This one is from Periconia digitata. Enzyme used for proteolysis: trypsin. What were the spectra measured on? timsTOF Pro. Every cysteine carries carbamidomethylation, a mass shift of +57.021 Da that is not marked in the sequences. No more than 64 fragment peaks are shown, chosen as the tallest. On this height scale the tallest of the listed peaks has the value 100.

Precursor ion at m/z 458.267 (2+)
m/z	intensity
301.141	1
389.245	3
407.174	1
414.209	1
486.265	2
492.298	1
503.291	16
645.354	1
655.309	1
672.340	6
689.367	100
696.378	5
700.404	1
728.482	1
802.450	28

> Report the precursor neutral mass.
914.519 Da; that is (m/z − 1.00728) times 2.

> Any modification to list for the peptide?
Nope.

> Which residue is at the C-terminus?
R (arginine).

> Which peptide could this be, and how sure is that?
IIWNLTR
Match probability: 0.99

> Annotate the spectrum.
389.245,y3
486.265,y4-NH3
503.291,y4
672.340,y5-NH3
689.367,y5
802.450,y6

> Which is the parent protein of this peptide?
Guanine nucleotide-binding protein subunit beta-like protein (PDIGIT_LOCUS3301, A0A9W4U5K9), residues 41 to 47.